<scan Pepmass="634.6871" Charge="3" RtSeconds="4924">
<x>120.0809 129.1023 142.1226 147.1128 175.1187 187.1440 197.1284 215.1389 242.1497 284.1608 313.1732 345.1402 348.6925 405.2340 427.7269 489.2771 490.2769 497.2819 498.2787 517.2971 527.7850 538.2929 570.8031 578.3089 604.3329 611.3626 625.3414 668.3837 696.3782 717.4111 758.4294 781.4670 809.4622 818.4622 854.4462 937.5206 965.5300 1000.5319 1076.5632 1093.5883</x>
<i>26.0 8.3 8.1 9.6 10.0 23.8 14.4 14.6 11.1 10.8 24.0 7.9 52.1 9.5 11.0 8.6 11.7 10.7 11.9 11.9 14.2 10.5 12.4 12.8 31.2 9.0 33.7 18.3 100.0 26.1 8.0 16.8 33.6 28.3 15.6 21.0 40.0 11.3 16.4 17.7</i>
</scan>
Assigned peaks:
120.0809	immonium F
129.1023	y1-H2O+
147.1128	y1+
187.1440	int(TL-CO)
197.1284	int(TL-H2O)
215.1389	int(TL)
242.1497	int(IQ)
313.1732	b6++
345.1402	int(SADA)
348.6925	b7++
405.2340	b8++
497.2819	b5+
517.2971	y5+
538.2929	y10-H2O++
604.3329	y6+
625.3414	b6+
668.3837	a7+
696.3782	b7+
717.4111	y7+
781.4670	a8+
809.4622	b8+
818.4622	y8+
937.5206	b9+
965.5300	y9+
1076.5632	y10-NH3+
1093.5883	y10+
Putative peptide: TRPAAQAIQFTLSADAIK (prob. 0.99)
Chemical formula: C84H140N24O26; Matched intensity: 80%; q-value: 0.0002; Protein's organism: Phaffia rhodozyma; Precursor neutral mass: 1901.039 Da; Residues whose order the peaks leave open: T1-A5, A14-I17

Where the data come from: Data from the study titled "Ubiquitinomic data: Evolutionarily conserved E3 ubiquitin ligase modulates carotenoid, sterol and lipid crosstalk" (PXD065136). This one is from Phaffia rhodozyma. Sample details: strain: CBS 6938; genotype: wild type; material: cells; time: 12 h culture; extract: K-ε-GG ubiquitin remnant peptide enrichment. Protease for the digest: trypsin. Fragmentation: HCD; instrument: Q Exactive HF-X.